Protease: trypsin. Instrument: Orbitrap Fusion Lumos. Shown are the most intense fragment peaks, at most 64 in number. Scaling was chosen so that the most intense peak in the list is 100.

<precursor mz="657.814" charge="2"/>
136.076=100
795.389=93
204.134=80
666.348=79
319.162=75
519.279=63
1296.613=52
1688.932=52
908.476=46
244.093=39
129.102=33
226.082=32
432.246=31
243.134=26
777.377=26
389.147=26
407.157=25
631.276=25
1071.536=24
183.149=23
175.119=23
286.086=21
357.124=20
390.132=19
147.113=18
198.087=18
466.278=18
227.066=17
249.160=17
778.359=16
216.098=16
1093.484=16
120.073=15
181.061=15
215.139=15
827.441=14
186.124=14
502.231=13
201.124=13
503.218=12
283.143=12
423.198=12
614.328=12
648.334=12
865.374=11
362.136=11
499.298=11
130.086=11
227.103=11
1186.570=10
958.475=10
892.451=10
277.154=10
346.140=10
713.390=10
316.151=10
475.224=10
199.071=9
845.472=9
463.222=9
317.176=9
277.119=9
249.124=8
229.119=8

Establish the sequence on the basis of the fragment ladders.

The precursor ion (m/z 657.814, charge 2+) has a neutral mass of 1313.613 Da.

y series read C-terminus first; origin at water plus a proton (19.018):
y1 147.113: +128.095 = K
y2 204.134: +57.021 = G
y3 319.162: +115.028 = D
y4 432.246: +113.084 = L/I
y5 519.279: +87.033 = S
y6 666.348: +147.069 = F
y7 795.389: +129.041 = E
y8 908.476: +113.087 = L/I
y9 1071.536: +163.060 = Y
y10 1186.570: +115.034 = D
From the final y ion to the full peptide (MH+): 128.05 = Q

b ions read from the N-terminal end; the starting point is a proton (1.007):
b2 244.093: +243.086 = possibly D + Q, or E + N, or G + W (order not shown)
b3 407.157: +163.064 = Y

The matched sequence, QDYLEFSLDGK, has a theoretical mass of 1313.614 Da. The masses do not tell L from I, so that choice is not read from the ladders.

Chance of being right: 0.99
Peaks accounted for: 129.102 y1-H2O, 130.086 y1-NH3, 136.076 Imm-Y, 147.113 y1, 186.124 y2-H2O, 201.124 int SL, 204.134 y2, 215.139 int LE-CO, 216.098 a2, 226.082 b2-H2O, 227.066 b2-NH3, 229.119 int LD, 243.134 int LE, 244.093 b2, 249.124 int EF-CO, 249.160 int YL-CO, 277.119 int EF, 277.154 int YL, 316.151 int SLD, 319.162 y3, 389.147 b3-H2O, 390.132 b3-NH3, 407.157 b3, 432.246 y4, 463.222 int FSLD, 502.231 b4-H2O, 503.218 b4-NH3, 519.279 y5, 631.276 b5-H2O, 648.334 y6-H2O, 666.348 y6, 777.377 y7-H2O, 778.359 y7-NH3, 795.389 y7, 865.374 b7-H2O, 908.476 y8, 1071.536 y9, 1093.484 b9-H2O, 1186.570 y10